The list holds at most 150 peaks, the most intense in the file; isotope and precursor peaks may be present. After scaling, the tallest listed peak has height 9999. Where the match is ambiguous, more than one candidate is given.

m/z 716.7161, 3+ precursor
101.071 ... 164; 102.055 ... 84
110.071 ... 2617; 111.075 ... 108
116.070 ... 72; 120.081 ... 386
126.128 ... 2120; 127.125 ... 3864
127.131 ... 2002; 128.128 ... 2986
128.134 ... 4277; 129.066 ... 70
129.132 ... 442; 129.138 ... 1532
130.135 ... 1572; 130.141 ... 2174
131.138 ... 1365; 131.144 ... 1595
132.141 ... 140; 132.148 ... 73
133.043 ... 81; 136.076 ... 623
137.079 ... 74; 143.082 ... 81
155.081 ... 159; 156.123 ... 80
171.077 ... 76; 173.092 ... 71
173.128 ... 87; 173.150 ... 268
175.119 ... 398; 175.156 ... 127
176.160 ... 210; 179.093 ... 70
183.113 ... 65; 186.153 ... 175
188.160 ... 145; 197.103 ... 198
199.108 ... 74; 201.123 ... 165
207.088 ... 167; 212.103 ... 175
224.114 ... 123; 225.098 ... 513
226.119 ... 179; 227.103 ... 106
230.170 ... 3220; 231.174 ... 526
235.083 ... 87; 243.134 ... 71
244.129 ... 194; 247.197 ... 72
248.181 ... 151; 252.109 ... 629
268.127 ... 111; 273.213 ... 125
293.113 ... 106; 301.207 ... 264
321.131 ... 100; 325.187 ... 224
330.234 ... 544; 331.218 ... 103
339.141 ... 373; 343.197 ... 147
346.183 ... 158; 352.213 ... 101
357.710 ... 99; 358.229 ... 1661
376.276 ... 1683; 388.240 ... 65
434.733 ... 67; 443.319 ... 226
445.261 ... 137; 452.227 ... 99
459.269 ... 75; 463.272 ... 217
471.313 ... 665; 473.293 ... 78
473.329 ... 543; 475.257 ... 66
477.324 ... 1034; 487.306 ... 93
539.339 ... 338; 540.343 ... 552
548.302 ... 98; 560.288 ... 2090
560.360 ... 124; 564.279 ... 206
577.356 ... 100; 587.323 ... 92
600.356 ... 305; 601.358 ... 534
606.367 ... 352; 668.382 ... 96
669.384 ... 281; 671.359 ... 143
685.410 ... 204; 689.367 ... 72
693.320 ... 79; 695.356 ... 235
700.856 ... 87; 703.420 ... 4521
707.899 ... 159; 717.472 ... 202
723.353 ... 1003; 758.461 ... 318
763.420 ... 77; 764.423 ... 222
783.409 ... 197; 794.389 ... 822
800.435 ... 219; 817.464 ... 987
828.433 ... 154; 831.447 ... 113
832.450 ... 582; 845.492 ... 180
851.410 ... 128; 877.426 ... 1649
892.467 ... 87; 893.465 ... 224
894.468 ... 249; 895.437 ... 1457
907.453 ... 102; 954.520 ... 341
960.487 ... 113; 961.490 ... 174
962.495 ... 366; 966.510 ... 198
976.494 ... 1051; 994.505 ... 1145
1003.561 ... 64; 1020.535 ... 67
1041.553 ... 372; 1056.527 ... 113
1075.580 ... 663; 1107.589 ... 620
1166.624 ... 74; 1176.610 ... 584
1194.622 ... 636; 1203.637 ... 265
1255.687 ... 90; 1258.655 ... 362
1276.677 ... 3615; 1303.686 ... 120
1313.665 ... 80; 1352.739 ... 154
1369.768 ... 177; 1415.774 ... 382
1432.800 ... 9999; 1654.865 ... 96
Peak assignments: y1+ +K[+229.1629] (376.276) | y2+ +T (477.324) | y3+ +E (606.367) | y4+ +P (703.420) | y4++ (352.213) | y5+ +N (817.464) | y6+ +H (954.520) | y7+ +S (1041.553) | b1+ +[+229.1629]-A (301.207) | b2+ +S (388.240) | b3+ +G (445.261) | b4+ +N[+0.9840] (560.288) | b5+ +Y (723.353) | b6+ +A (794.389) | b7+ +T (895.437) | b8+ +V (994.505) | b9+ +I (1107.589) | b10+ +S (1194.622) | y4-H2O+ (685.410) | y5-NH3+ (800.435) | b7-H2O+ (877.426) | b8-H2O+ (976.494) | b10-H2O+ (1176.610) | b11-H2O+ (1313.665) | a1+ (273.213) | a5+ (695.356) | a8+ (966.510) | a10+ (1166.624) | int AT-H2O (155.081) | int AT (173.092) | int TV-CO (173.128) | int TV-H2O (183.113) | int SH-CO (197.103) | int PE-CO (199.108) | int TV (201.123) | int SH-H2O (207.088) | int NP (212.103) | int HN-CO (224.114) | int SH (225.098) | int PE (227.103) | int HN (252.109) | int SHN-H2O (321.131) | int SHN (339.141) | int ISHN (452.227) | E immonium (102.055) | H immonium (110.071) | Y immonium (136.076) | intact tag (230.170) | reporter (126.128) | reporter (127.125) | reporter (127.131) | reporter (128.128) | reporter (128.134) | reporter (129.132) | reporter (129.138) | reporter (130.135) | reporter (130.141) | reporter (131.138) | reporter (131.144) | H immonium isotope (111.075) | reporter isotope (132.141) | reporter isotope (132.148) | Y immonium isotope (137.079) | intact tag isotope (231.174)
ID: [+229.1629]-ASGN[+0.9840]YATVISHNPETK[+229.1629]
Conf.: 98%
Explained intensity: 64%
Bonds covered: 15 of 15
Protein: Large ribosomal subunit protein uL2 (RPL8, P62917)

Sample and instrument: The biological source of the sample is Homo sapiens. Pilot study mapping proteome and phosphoproteome changes in Barrett's esophagus lesions versus paired adjacent normal squamous tissue and biopsies from non-Barrett's patients. Two cohorts of ten biopsies each (discovery, deeply fractionated; validation, shallow) were TMT-multiplexed, with phosphopeptide enrichment. Conditions of this sample: material: esophageal biopsy; multiplexed: Barrett's esophagus, paired adjacent normal and non-Barrett's control biopsies. The peptides come from proteins digested with trypsin. Source instrument: Q Exactive HF-X. Peaks come from MaxQuant's processed lists, in which most multiply charged fragments are given as 1+.